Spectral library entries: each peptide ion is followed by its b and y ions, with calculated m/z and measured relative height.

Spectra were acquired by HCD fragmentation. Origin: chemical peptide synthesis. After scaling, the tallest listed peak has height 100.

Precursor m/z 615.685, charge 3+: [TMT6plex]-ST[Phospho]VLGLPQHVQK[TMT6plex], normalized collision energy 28
317.202 -- 4 b1
370.734 -- 58 y4 2+
376.276 -- 26 y1
434.764 -- 3 y5 2+
483.290 -- 100 y6 2+
498.216 -- 16 b2
504.334 -- 86 y2
539.832 -- 8 y7 2+
568.343 -- 12 y8 2+
597.285 -- 6 b3
603.403 -- 69 y3
621.826 -- 50 b9 2+
624.885 -- 13 y9 2+
671.360 -- 34 b10 2+
674.419 -- 39 y10 2+
710.369 -- 12 b4
735.389 -- 4 b11 2+
740.462 -- 18 y4
767.390 -- 19 b5
868.520 -- 6 y5
880.474 -- 53 b6
965.573 -- 9 y6
1105.586 -- 16 b8

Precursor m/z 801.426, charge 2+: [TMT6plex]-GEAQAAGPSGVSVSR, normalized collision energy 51
175.119 -- 53 y1
262.151 -- 14 y2
287.192 -- 42 b1
361.219 -- 7 y3
416.234 -- 90 b2
448.251 -- 7 y4
487.271 -- 55 b3
547.320 -- 2 y5
604.341 -- 4 y6
615.330 -- 100 b4
686.367 -- 55 b5
691.373 -- 2 y7
757.404 -- 30 b6
788.426 -- 3 y8
814.426 -- 25 b7
845.448 -- 4 y9
916.485 -- 3 y10
987.522 -- 3 y11
998.510 -- 2 b9
1055.532 -- 2 b10
1186.617 -- 1 y13

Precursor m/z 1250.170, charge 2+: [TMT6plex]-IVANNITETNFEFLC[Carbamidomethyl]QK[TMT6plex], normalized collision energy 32
343.254 -- 100 b1
376.276 -- 49 y1
442.323 -- 88 b2
504.334 -- 34 y2
513.360 -- 58 b3
627.403 -- 41 b4
664.365 -- 71 y3
741.446 -- 72 b5
777.449 -- 36 y4
854.530 -- 69 b6
924.517 -- 43 y5
955.577 -- 28 b7
1053.560 -- 20 y6
1084.620 -- 27 b8
1185.668 -- 15 b9
1200.628 -- 17 y7
1299.711 -- 9 b10
1314.671 -- 18 y8
1415.719 -- 16 y9
1446.779 -- 4 b11
1544.762 -- 8 y10
1575.822 -- 6 b12
1645.809 -- 17 y11
1722.890 -- 3 b13
1758.893 -- 4 y12

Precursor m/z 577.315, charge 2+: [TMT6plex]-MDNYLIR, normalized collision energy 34
175.119 -- 100 y1
288.203 -- 11 y2
361.211 -- 11 b1
401.287 -- 5 y3
476.238 -- 56 b2
564.350 -- 10 y4
590.281 -- 46 b3
678.393 -- 63 y5
753.344 -- 65 b4
793.420 -- 16 y6
866.428 -- 65 b5
979.512 -- 23 b6

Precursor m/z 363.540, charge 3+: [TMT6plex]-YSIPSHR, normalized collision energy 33
175.119 -- 31 y1
248.635 -- 16 y4 2+
312.178 -- 11 y2
393.234 -- 44 b1
399.210 -- 39 y3
480.266 -- 100 b2
496.263 -- 68 y4
593.350 -- 9 b3

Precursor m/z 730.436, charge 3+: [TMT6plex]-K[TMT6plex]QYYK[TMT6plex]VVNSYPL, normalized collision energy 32
229.155 -- 100 y2
294.218 -- 2 b1 2+
358.247 -- 3 b2 2+
392.218 -- 7 y3
439.779 -- 3 b3 2+
587.428 -- 2 b1
699.939 -- 13 b5 2+
749.473 -- 13 b6 2+
799.008 -- 19 b7 2+
856.029 -- 23 b8 2+
899.545 -- 43 b9 2+
981.077 -- 38 b10 2+

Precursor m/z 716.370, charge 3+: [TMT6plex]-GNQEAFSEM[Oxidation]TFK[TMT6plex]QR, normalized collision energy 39
175.119 -- 86 y1
287.192 -- 30 b1
303.178 -- 20 y2
330.721 -- 8 y3 2+
401.235 -- 37 b2
404.256 -- 100 y4 2+
454.779 -- 28 y5 2+
528.297 -- 11 y6 2+
529.293 -- 58 b3
636.334 -- 2 y8 2+
658.336 -- 89 b4
660.435 -- 7 y3
729.373 -- 86 b5
745.387 -- 3 y10 2+
807.504 -- 9 y4
809.908 -- 2 y11 2+
876.441 -- 29 b6
908.552 -- 11 y5
922.966 -- 2 b12 2+
986.996 -- 5 b13 2+
1092.516 -- 16 b8
1271.661 -- 2 y8

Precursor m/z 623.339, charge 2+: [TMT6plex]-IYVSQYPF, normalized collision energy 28
263.139 -- 100 y2
343.254 -- 3 b1
426.202 -- 8 y3
506.318 -- 4 b2
605.386 -- 10 b3
692.418 -- 4 b4
820.477 -- 43 b5
983.540 -- 61 b6

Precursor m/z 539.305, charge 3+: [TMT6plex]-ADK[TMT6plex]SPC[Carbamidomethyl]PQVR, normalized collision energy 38
175.119 -- 58 y1
274.187 -- 3 y2
301.207 -- 7 b1
387.250 -- 9 b3 2+
416.234 -- 29 b2
430.766 -- 43 b4 2+
479.292 -- 2 b5 2+
499.299 -- 15 y4
559.307 -- 100 b6 2+
600.840 -- 47 y8 2+
607.834 -- 4 b7 2+
658.353 -- 21 y9 2+
671.863 -- 54 b8 2+
721.397 -- 23 b9 2+
756.382 -- 20 y6
843.414 -- 8 y7

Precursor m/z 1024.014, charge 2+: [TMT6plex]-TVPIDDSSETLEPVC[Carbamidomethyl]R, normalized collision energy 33
175.119 -- 12 y1
331.218 -- 100 b1
335.150 -- 5 y2
430.286 -- 95 b2
531.271 -- 62 y4
640.423 -- 8 b4
660.313 -- 6 y5
755.450 -- 22 b5
773.397 -- 5 y6
809.375 -- 2 y14 2+
870.477 -- 19 b6
874.445 -- 13 y7
957.509 -- 2 b7
1003.488 -- 4 y8
1044.541 -- 2 b8
1090.520 -- 6 y9
1173.584 -- 7 b9
1177.552 -- 35 y10
1292.579 -- 20 y11
1387.715 -- 5 b11
1407.606 -- 8 y12
1516.758 -- 9 b12
1520.690 -- 2 y13
1617.742 -- 44 y14
1716.811 -- 5 y15

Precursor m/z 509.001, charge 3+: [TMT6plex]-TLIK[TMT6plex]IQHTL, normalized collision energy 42
132.102 -- 5 y1
233.150 -- 8 y2
331.218 -- 9 b1
370.208 -- 2 y3
444.302 -- 20 b2
457.826 -- 100 b4 2+
514.368 -- 40 b5 2+
557.386 -- 9 b3
578.397 -- 42 b6 2+
914.644 -- 1 b4

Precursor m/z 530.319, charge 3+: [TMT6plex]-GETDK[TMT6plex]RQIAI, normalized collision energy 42
132.102 -- 15 y1
203.139 -- 15 y2
287.192 -- 9 b1
416.234 -- 32 b2
479.324 -- 100 y6 2+
495.287 -- 31 b5 2+
517.282 -- 12 b3
536.837 -- 3 y7 2+
573.338 -- 25 b6 2+
587.361 -- 7 y8 2+
600.383 -- 4 y5
632.309 -- 91 b4
637.367 -- 4 b7 2+
693.909 -- 2 b8 2+